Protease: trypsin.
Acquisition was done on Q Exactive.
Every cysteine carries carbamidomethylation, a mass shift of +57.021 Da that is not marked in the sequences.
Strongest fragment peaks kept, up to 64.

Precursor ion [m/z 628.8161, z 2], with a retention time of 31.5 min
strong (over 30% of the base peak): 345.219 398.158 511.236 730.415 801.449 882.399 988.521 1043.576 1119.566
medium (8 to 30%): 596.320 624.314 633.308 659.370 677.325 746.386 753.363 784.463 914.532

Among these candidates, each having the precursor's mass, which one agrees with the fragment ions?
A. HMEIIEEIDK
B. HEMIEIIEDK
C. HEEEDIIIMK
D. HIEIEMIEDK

Candidate A: HMEIIEEIDK. Looking at matched b and y ions, we get 8 for A, 4 for B, 1 for C and 2 for D.

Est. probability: 99%
Fragment annotation:
633.308: y5
746.386: y6
988.521: y8
1119.566: y9
511.236: b4
624.314: b5
753.363: b6
882.399: b7
596.320: a5
Probably co-isolated: VLELAASVQPTK (2+, m/z 628.37): y6 659.370, y8 801.449, y9 914.532, y10 1043.576